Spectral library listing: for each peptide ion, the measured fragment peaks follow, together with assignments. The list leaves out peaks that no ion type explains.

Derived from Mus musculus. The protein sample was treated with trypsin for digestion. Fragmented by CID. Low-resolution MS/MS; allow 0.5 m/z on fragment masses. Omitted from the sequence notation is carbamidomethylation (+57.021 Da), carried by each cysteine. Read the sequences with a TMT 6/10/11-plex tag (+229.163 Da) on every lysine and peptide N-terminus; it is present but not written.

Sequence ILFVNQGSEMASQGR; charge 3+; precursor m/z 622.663
232.2	18	y2
447.2	44	y4
501.7	25	b7²⁺
518.3	28	y5
544.8	18	b8²⁺
582.9	18	y11²⁺
609.3	21	b9²⁺
616.6	100	p-H2O³⁺
710.2	89	b11²⁺
753.5	30	y14-H2O²⁺
Probability: 0.99

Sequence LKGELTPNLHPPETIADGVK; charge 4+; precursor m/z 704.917
376.2	6	y1
521.4	10	b10³⁺
532.2	10	y3
533.2	3	y3 M+1
628.5	100	y10²⁺
647.4	6	y4
648.3	3	y4 M+1
656.6	15	b8²⁺
713.1	25	b9²⁺
718.2	6	y5
719.3	2	y5 M+1
724.2	16	b16³⁺
762.6	24	b17³⁺
781.5	68	b10²⁺
Probability: 0.99

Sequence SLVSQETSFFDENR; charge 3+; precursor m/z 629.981
418.2	7	y3
478.9	12	b7-H2O²⁺
488.0	42	b7²⁺
508.1	6	y8²⁺
529.2	17	b3
531.4	17	b8²⁺
533.1	28	y4
534.3	10	y4 M+1
572.9	8	y9²⁺
595.6	63	b9-H2O²⁺
604.8	34	b9²⁺
616.2	9	b4
624.2	100	p-H2O³⁺
663.1	8	y5-NH3
678.5	46	b10²⁺
680.1	59	y5
681.1	26	y5 M+1
800.5	12	b12²⁺
827.1	25	y6
828.1	14	y6 M+1
873.3	9	b6
914.1	13	y7
915.1	9	y7 M+1
1043.4	8	b8-H2O
Probability: 0.99